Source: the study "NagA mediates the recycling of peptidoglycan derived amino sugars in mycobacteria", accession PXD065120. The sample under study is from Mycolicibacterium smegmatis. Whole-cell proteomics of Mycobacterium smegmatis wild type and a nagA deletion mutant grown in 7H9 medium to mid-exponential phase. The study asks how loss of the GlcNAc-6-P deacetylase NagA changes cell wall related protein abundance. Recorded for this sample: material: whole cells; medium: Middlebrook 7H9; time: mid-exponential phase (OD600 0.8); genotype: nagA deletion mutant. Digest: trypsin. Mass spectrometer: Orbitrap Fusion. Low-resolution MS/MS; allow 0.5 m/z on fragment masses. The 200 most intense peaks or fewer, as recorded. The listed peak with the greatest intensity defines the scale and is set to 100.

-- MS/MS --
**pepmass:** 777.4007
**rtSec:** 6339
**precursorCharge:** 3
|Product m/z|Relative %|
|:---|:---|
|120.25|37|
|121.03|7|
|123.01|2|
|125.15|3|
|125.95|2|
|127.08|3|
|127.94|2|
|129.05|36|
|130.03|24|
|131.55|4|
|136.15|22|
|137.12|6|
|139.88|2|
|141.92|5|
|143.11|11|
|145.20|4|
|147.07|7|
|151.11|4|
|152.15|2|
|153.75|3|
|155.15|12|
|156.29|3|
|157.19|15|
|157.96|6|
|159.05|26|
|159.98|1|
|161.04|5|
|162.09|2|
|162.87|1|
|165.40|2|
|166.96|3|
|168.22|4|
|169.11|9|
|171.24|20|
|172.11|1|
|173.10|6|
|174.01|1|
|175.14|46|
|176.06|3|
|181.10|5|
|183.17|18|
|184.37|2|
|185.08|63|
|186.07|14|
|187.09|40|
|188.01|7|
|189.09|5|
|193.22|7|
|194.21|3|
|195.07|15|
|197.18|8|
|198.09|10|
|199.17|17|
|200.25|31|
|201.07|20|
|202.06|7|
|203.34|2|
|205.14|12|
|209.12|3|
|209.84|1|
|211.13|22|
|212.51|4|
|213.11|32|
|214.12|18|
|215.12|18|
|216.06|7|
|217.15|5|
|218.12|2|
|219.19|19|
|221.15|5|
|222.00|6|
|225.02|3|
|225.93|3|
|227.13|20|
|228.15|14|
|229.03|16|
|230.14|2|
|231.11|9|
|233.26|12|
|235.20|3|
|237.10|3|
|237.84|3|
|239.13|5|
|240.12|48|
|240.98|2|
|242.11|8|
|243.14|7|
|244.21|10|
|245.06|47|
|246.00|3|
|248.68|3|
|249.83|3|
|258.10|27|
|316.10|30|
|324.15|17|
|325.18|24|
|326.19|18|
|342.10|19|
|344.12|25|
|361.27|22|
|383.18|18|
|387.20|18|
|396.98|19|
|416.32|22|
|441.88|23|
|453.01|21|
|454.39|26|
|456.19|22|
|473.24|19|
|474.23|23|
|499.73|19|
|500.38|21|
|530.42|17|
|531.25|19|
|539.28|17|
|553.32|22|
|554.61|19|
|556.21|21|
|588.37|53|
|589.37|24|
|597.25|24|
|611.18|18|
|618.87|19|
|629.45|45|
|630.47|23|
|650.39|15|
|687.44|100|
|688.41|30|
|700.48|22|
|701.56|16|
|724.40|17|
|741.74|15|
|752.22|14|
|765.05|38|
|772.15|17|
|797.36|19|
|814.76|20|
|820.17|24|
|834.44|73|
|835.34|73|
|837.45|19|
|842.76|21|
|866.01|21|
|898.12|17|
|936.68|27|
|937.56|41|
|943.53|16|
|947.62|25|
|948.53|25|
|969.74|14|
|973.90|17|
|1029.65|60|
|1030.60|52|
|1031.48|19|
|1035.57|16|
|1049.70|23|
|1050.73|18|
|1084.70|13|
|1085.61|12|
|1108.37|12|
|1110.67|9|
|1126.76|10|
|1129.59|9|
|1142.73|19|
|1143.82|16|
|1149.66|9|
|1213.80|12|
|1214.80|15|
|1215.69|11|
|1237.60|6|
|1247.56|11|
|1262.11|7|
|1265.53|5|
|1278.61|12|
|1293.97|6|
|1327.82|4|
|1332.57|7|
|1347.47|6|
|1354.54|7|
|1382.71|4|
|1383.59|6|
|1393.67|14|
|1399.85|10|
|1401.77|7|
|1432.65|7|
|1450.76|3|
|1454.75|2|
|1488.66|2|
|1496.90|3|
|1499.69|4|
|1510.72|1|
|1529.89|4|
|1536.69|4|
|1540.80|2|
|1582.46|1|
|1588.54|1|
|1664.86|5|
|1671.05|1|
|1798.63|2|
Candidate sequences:
1. LSGLEPLNIDEDSLFVNIGER: 99%
Modifications: none | Calculated monoisotopic mass: 2329.1802 Da | Intensity explained: 23% | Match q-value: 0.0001 | Precursor neutral mass: 2329.180 Da | Order not fixed by the main ion series: L1-G3, L4-E5, L7-I9, D12-S13, G19-E20
Labelled peaks:
120.25: immonium F
173.10: a2
175.14: y1
181.10: y3^2
183.17: b2-18
237.84: y4^2
240.12: b3-18
258.10: b3
361.27: y3
474.23: y4
500.38: b5
588.37: y5
589.37: y5 isotope
597.25: b6
687.44: y6
688.41: y6 isotope
834.44: y7
937.56: b9
947.62: y8
1149.66: y10
1278.61: y11
1383.59: b13
1393.67: y12
1496.90: b14